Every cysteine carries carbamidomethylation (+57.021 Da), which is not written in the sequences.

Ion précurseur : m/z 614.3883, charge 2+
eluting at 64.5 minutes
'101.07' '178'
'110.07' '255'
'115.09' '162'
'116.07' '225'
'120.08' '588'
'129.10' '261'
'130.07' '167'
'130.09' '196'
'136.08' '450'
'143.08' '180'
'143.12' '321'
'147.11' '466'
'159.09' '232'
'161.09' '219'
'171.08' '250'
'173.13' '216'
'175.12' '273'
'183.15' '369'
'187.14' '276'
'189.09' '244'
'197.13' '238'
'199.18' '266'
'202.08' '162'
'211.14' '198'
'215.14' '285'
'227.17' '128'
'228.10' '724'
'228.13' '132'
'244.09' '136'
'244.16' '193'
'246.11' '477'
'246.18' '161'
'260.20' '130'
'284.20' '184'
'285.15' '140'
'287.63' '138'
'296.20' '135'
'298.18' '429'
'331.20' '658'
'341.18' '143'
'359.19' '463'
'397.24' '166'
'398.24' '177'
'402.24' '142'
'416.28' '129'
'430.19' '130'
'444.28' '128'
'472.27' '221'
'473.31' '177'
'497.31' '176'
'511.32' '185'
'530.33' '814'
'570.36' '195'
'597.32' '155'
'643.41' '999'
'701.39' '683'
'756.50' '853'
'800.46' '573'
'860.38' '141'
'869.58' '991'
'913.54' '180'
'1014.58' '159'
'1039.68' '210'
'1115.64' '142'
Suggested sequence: STGLIILGGGLVK
Est. probability: 99%
Lower-ranked matches: n/a
Elemental formula: C56H102N14O16
Mass error: +1.8 ppm
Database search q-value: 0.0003
Observed mass: 1226.762 Da
Order not shown by the fragments: S1-T2, G10-L11
Peak annotations: y1-H2O+ = 129.10, y1-NH3+ = 130.09, y1+ = 147.11, a2+ = 161.09, b2-H2O+ = 171.08, b2+ = 189.09, int(LI-CO) = 199.18, int(LI) = 227.17, b3-H2O+ = 228.10, int(LGG) = 228.13, b3+ = 246.11, y2+ = 246.18, int(GLI) = 284.20, int(LGGG) = 285.15, a4+ = 331.20, b4-H2O+ = 341.18, b4+ = 359.19, y4+ = 416.28, a5+ = 444.28, b5+ = 472.27, y5+ = 473.31, y6+ = 530.33, y7+ = 643.41, y8+ = 756.50, y9+ = 869.58, y11+ = 1039.68

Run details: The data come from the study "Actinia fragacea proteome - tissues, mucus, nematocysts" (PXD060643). Species: Actinia fragacea. Conditions of this sample: material: nematocysts; extract: SDT buffer protein extract, trypsin digest. Proteins were proteolysed with trypsin. What were the spectra measured on? Q Exactive HF.